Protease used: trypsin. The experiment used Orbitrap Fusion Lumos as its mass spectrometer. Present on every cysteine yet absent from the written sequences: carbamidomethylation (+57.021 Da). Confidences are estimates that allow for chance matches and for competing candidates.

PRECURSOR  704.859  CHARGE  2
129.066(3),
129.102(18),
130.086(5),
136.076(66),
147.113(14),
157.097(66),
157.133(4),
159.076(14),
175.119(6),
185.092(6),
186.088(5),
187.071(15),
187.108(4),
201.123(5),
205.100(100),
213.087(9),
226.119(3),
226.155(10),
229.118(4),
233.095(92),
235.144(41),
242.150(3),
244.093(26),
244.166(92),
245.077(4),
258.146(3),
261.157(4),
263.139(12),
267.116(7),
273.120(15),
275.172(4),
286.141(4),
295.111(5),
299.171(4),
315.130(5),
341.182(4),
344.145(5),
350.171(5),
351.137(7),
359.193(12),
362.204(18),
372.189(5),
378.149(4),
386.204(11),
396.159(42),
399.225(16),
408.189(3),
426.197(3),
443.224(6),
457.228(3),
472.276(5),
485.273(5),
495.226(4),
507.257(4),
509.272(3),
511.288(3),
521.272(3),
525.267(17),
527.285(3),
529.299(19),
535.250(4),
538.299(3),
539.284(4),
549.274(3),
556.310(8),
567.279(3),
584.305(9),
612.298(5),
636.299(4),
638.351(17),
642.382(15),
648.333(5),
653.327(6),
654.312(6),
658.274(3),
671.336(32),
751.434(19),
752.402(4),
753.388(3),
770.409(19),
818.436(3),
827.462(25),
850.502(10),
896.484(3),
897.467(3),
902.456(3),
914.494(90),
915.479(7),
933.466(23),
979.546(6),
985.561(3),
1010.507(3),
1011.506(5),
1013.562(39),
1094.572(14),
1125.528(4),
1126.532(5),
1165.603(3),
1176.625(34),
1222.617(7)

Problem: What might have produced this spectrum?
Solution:
1. TMYVSGQLGLDPK	99%

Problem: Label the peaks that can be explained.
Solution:
y1-H2O 129.102
y1-NH3 130.086
Imm-Y 136.076
y1 147.113
int(DP-CO) 185.092
int(GQ) 186.088
int(VS) 187.108
int(LD-CO) 201.123
a2 205.100
int(DP) 213.087
y2-H2O 226.155
int(LD) 229.118
b2 233.095
int(YV-CO) 235.144
int(QL) 242.150
y2 244.166
int(YV) 263.139
int(MY-CO) 267.116
int(SGQ) 273.120
int(GLD) 286.141
int(MY) 295.111
int(GQL) 299.171
y3-H2O 341.182
int(YVS) 350.171
y3 359.193
int(VSGQ) 372.189
b3-H2O 378.149
int(SGQL) 386.204
b3 396.159
int(LGLD) 399.225
y4 472.276
b4 495.226
y5-H2O 511.288
y5 529.299
y6 642.382
y8 827.462
y9-H2O 896.484
y9-NH3 897.467
y9 914.494
y10 1013.562
y11 1176.625

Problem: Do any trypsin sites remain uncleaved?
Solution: It has none.

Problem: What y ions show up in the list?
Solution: y1, y2, y3, y4, y5, y6, y8, y9, y10 and y11.